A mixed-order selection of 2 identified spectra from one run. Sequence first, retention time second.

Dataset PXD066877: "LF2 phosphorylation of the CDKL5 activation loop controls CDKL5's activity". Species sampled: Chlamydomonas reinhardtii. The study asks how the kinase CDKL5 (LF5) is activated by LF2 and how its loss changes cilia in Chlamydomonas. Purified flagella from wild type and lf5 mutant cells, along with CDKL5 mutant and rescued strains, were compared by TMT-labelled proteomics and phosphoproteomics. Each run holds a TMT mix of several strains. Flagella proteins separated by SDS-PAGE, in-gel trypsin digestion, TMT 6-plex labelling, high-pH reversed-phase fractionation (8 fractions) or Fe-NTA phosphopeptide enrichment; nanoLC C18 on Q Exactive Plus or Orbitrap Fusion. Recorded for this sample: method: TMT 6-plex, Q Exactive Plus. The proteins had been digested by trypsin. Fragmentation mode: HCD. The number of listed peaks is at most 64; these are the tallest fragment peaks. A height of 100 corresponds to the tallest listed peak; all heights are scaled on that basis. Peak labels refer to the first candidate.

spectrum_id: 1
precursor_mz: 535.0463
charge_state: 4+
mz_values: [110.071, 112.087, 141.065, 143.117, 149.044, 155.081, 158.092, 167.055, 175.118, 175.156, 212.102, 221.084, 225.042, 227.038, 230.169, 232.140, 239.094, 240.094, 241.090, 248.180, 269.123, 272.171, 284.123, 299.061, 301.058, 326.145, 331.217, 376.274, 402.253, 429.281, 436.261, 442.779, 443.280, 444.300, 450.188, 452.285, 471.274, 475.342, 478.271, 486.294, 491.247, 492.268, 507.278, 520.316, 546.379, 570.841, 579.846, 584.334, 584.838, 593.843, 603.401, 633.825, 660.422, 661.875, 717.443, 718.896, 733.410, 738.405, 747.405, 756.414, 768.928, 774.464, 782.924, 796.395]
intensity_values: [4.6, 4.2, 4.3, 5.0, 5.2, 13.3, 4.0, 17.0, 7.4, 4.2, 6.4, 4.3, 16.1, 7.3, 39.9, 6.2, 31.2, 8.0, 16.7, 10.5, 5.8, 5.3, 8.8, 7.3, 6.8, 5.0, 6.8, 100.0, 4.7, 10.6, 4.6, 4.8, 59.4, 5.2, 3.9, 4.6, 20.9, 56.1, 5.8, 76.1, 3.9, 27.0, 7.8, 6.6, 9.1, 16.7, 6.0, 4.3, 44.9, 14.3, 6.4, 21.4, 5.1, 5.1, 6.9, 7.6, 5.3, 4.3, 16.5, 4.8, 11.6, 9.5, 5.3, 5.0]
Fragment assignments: 376.274 y1, 443.280 b5-H3PO4(2+), 475.342 y2, 584.838 b8-H3PO4(2+), 230.169 whole tag, 492.268 b5(2+), 633.825 b8(2+), 471.274 b3-H3PO4, 747.405 b13-H3PO4(2+), 155.081 internal PG, 774.464 y7, 546.379 y3, 284.123 internal PGE, 718.896 b12-H3PO4(2+), 717.443 y6, 331.217 b1, 520.316 b7-H3PO4(2+), 603.401 y4, 212.102 internal PGG, 269.123 internal PGGG, 782.924 b14-H3PO4(2+), 661.875 b10-H3PO4(2+), 660.422 y5, 796.395 b13(2+), 326.145 internal PGGGG, 402.253 b2, 436.261 y8(2+)
Best candidate: [TMT6plex]-TAS[Phospho]GK[TMT6plex]PGEPGGGGAVK[TMT6plex], probability 98%
Eluted at 183.0 min

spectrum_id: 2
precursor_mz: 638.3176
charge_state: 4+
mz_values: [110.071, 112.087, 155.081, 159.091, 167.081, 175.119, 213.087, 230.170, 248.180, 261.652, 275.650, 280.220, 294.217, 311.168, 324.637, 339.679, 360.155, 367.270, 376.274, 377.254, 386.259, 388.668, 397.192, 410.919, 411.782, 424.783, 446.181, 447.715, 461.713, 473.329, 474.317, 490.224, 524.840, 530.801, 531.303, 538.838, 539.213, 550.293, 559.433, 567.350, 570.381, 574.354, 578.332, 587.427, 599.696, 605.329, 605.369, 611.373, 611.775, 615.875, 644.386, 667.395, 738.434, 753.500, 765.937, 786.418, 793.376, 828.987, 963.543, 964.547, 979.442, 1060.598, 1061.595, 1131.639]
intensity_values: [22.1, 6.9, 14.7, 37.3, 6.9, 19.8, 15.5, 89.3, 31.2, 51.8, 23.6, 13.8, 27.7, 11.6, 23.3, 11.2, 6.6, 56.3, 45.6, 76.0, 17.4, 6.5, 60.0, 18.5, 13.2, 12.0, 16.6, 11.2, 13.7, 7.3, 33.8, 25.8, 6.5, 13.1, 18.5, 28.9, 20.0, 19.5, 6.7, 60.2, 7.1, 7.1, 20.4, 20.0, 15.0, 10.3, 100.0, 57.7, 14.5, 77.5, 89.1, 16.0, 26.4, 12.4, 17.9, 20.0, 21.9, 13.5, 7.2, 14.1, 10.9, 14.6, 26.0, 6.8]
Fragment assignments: 230.170 whole tag, 644.386 y8(2+), 615.875 y7(2+), 567.350 y6(2+), 397.192 b6-H3PO4(2+), 367.270 y2(2+), 376.274 y1, 159.091 imm. W, 474.317 y4(2+), 538.838 y5(2+), 490.224 b8-H3PO4(2+), 275.650 b3-H3PO4(2+), 324.637 b3(2+), 110.071 imm. H, 793.376 b6-H3PO4, 539.213 b8(2+), 550.293 b3-H3PO4, 410.919 y7(3+), 765.937 y10(2+), 446.181 b6(2+), 155.081 internal GP, 611.775 b10-H3PO4(2+), 461.713 b7-H3PO4(2+), 424.783 y3(2+), 311.168 b4-H3PO4(2+), 339.679 b5-H3PO4(2+), 979.442 b8-H3PO4, 360.155 b4(2+), 388.668 b5(2+)
Best candidate: [TMT6plex]-NS[Phospho]HAGDEGWGPGEVDK[TMT6plex]K[TMT6plex], probability 99%
Eluted at 216.0 min